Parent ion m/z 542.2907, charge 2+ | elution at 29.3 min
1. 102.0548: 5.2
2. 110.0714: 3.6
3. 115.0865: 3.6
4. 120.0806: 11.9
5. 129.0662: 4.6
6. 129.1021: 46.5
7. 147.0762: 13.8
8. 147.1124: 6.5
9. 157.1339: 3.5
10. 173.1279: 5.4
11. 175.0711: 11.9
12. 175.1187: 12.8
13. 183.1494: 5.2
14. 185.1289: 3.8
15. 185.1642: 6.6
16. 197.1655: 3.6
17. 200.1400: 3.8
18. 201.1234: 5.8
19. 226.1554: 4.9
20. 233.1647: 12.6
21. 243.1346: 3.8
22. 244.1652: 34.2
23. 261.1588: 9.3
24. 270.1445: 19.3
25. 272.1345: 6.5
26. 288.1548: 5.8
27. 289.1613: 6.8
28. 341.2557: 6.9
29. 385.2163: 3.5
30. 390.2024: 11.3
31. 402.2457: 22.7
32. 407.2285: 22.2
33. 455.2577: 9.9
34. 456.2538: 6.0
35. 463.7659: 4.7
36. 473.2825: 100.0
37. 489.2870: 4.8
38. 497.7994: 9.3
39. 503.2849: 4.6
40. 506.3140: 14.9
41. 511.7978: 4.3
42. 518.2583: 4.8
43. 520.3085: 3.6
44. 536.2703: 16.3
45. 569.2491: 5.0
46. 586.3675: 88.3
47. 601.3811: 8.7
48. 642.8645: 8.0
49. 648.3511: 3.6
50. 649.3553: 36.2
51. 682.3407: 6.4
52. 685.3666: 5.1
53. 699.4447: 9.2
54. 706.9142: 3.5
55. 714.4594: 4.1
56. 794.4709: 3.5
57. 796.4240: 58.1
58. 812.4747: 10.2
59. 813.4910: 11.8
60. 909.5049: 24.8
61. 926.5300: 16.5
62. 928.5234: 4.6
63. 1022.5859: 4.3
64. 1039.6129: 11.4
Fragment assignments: 102.0548 -> imm E, 120.0806 -> imm F, 129.1021 -> y1-H2O, 147.0762 -> a2, 147.1124 -> y1, 175.0711 -> b2, 226.1554 -> y2-H2O, 244.1652 -> y2, 270.1445 -> b3-H2O, 288.1548 -> b3, 390.2024 -> y3-NH3, 407.2285 -> y3, 455.2577 -> y7++, 503.2849 -> int(LFIE), 518.2583 -> y4-H2O, 536.2703 -> y4, 649.3553 -> y5, 796.4240 -> y6, 909.5049 -> y7
Rank 1: SSLFIEYPK
Assignment confidence: firm, 99%
Modifications: none; Chemical formula: C52H78N10O15; Bond coverage: 7 of 8; From protein: Arsenate reductase and related (Amuc_0237, B2UMD1); Taxon: Akkermansia muciniphila; Neutral mass: 1082.567 Da; Residues the ladder does not order: none
Probable second peptide in the scan: KVIKDLDNLLALNR, 3+, precursor 542.33. Ions: 175.1187 -> y1, 289.1613 -> y2, 341.2557 -> b3, 402.2457 -> y3, 473.2825 -> y4, 586.3675 -> y5, 813.4910 -> y7, 926.5300 -> b8, 928.5234 -> y8, 1039.6129 -> b9

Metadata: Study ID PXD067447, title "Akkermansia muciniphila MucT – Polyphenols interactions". The sample under study is from Akkermansia muciniphila ATCC BAA-835. Sample details: strain: MucT (ATCC BAA-835); material: cells; medium: basal medium; treatment: vehicle control; time: 21 h. enzyme=trypsin. The peptide ions were fragmented by HCD; the mass spectrometer was Orbitrap Exploris 480.